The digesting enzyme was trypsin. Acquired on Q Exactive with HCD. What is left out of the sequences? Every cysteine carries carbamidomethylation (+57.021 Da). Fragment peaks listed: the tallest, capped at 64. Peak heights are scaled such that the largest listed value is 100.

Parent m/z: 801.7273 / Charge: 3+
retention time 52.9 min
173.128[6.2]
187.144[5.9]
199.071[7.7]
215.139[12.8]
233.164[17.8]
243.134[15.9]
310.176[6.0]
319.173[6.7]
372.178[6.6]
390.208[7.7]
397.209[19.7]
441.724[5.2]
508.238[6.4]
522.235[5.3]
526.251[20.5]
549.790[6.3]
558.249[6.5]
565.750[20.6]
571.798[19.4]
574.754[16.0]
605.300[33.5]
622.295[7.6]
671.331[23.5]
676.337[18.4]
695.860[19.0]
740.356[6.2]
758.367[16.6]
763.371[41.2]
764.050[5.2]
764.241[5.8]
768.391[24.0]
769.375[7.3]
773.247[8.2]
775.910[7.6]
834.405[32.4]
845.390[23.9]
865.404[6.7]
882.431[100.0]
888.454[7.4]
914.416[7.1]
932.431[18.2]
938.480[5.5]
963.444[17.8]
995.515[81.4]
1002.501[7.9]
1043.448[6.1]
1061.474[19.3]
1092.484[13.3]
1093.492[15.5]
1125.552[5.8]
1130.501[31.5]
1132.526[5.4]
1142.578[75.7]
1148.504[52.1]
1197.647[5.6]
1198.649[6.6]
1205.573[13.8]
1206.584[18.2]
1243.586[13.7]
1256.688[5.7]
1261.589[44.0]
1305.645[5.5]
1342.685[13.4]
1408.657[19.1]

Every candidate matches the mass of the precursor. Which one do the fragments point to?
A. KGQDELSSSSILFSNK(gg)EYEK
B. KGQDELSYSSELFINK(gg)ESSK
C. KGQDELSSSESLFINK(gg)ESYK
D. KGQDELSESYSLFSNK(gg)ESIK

Result: C, KGQDELSSSESLFINK(gg)ESYK.

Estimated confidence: 99%
Fragment assignments:
215.139 int(EL-28)
243.134 int(EL)
310.176 y2
397.209 y3
441.724 y6^2+
508.238 y4-18
522.235 b10-18^2+
526.251 y4
558.249 b5
565.750 b11-18^2+
571.798 y8^2+
574.754 b11^2+
622.295 b12-18^2+
671.331 b6
740.356 b7-18
758.367 b7
768.391 y5
845.390 b8
865.404 y6-17
882.431 y6
914.416 b9-18
932.431 b9
995.515 y7
1043.448 b10-18
1061.474 b10
1125.552 y8-17
1130.501 b11-18
1142.578 y8
1148.504 b11
1243.586 b12-18
1261.589 b12
1342.685 y10
1408.657 b13